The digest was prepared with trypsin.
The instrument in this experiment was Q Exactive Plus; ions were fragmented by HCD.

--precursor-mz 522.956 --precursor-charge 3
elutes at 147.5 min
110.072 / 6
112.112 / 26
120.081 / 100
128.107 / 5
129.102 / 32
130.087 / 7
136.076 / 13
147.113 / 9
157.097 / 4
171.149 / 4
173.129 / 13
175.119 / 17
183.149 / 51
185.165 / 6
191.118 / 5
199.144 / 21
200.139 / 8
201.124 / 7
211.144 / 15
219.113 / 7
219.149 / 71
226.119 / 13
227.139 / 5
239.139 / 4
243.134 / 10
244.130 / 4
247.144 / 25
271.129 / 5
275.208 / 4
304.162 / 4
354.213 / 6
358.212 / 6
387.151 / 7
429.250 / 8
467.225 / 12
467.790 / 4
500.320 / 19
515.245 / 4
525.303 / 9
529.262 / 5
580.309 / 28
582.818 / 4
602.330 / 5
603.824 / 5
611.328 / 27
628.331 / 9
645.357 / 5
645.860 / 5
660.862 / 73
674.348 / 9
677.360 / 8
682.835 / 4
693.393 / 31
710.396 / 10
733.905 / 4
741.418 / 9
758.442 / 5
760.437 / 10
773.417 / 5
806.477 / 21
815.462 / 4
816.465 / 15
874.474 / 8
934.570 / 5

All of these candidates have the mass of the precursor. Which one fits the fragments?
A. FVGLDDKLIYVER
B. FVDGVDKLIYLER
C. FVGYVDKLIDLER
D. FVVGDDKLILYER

The answer is D, FVVGDDKLILYER. b and y ions that find a matching peak: 6 for A, 12 for B, 8 for C and 15 for D.

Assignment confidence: firm, 99%
Peak annotations: imm. F at 120.081, int(VG-CO) at 129.102, imm. Y at 136.076, int(VG) at 157.097, int(VV-CO) at 171.149, y1 at 175.119, int(VV) at 199.144, a2 at 219.149, int(DK) at 244.130, b2 at 247.144, y2 at 304.162, int(VGDD) at 387.151, y3 at 467.225, y7 2+ at 467.790, y8 2+ at 525.303, y4 at 580.309, y9 2+ at 582.818, y10 2+ at 611.328, y11 2+ at 660.862, y5 at 693.393, y12 2+ at 710.396, y6 at 806.477, b8 at 874.474, y7 at 934.570